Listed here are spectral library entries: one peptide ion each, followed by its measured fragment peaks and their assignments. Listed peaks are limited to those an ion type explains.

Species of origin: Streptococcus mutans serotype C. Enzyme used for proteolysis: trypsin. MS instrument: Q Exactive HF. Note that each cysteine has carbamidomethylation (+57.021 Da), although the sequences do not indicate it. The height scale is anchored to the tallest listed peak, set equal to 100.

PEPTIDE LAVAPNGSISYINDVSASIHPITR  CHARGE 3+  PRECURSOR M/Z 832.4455
185.128 76 b2+
211.144 7 PI internal
212.103 9 PN internal
242.150 7 AVA internal
251.102 8 SY internal
269.123 10 PNG internal
284.197 79 b3+
327.236 7 a4+
355.235 7 b4+
356.158 21 PNGS internal
486.304 100 y4+
623.358 45 b7+
823.472 31 b9+
894.508 25 y8+
981.546 83 y9+
1080.608 30 y10+
1195.642 10 y11+
1196.641 11 y11+ isotope
1309.683 54 y12+
1422.751 33 y13+
1585.810 9 y14+
1586.818 11 y14+ isotope
1672.837 28 b17+
Estimated probability: 0.99

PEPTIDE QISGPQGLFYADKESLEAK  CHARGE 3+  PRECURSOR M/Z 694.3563
147.113 39 y1+
171.112 8 GL internal
201.124 8 y2-NH3+
214.154 100 a2+
218.149 71 y2+
224.140 9 b2-H2O+
225.122 9 b2-NH3+
226.119 48 PQ internal
242.149 10 b2+
283.141 47 GPQ internal
312.156 13 b3-NH3+
318.181 10 GLF internal
329.183 15 b3+
547.309 16 y5+
650.323 35 b7-H2O+
651.318 16 b7-NH3+
676.350 47 y6+
735.880 17 y13++
763.403 34 b8-H2O+
791.386 15 y14-NH3++
804.452 27 y7+
848.429 16 y15++
910.467 33 b9-H2O+
919.477 52 y8+
920.469 41 y17++
990.510 66 y9+
1153.578 53 y10+
1300.640 54 y11+
1470.725 35 y13+
Estimated probability: 0.99

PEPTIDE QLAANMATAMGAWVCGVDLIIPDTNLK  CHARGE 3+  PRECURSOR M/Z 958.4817
213.087 2 PD internal
214.154 2 a2+
216.099 2 TN internal
218.060 3 CG internal
242.150 3 b2+
260.107 3 VC internal
313.186 2 b3+
315.143 2 GAW internal
317.126 11 ANM internal
342.202 3 DLI internal
374.238 3 y3+
385.206 2 GVDL internal
428.174 3 PDTN internal
432.153 17 CGVD internal
446.186 2 WVC internal
475.288 16 y4+
481.241 3 b5-NH3+
541.261 9 PDTNL internal
612.279 9 b6-NH3+
629.303 2 b6+
670.336 6 y6-NH3+
683.314 3 b7-NH3+
687.366 100 y6+
700.337 3 b7+
783.395 2 b8-H2O+
800.448 32 y7+
854.419 3 b9-H2O+
855.404 3 b9-NH3+
872.422 6 b9+
913.539 12 y8+
986.447 3 b10-NH3+
1003.467 3 b10+
1026.613 8 y9+
1060.481 3 b11+
1113.515 6 b12-H2O+
1114.501 8 b12-NH3+
1131.523 13 b12+
1141.642 14 y10+
1297.736 9 y12+
1300.584 3 b13-NH3+
1399.643 2 b14-NH3+
1457.780 10 y13+
Estimated probability: 0.99

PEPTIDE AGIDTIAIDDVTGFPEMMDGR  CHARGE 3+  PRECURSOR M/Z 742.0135
157.134 3 IA-CO internal
158.092 2 y1-NH3+
171.113 3 GI internal
175.119 8 y1+
185.128 3 IA internal
199.072 2 DT-H2O internal
199.108 9 PE-CO internal
215.138 3 TI internal
217.081 3 DT internal
227.102 11 PE internal
229.118 2 ID internal
232.140 42 y2+
242.149 3 b3+
286.139 3 GID internal
344.143 2 IDD internal
347.167 10 y3+
357.179 7 b4+
401.204 2 DTIA internal
418.176 20 y7++
440.214 7 b5-H2O+
458.224 6 b5+
478.209 9 y4+
543.310 3 a6+
553.296 10 b6-H2O+
571.308 8 b6+
609.247 23 y5+
624.337 3 b7-H2O+
642.339 8 b7+
720.284 2 y6-H2O+
738.288 17 y6+
817.323 2 y7-H2O+
818.323 3 y7-NH3+
835.343 100 y7+
982.407 3 y8+
985.477 7 b10+
1039.431 18 y9+
1140.485 14 y10+
Estimated probability: 0.99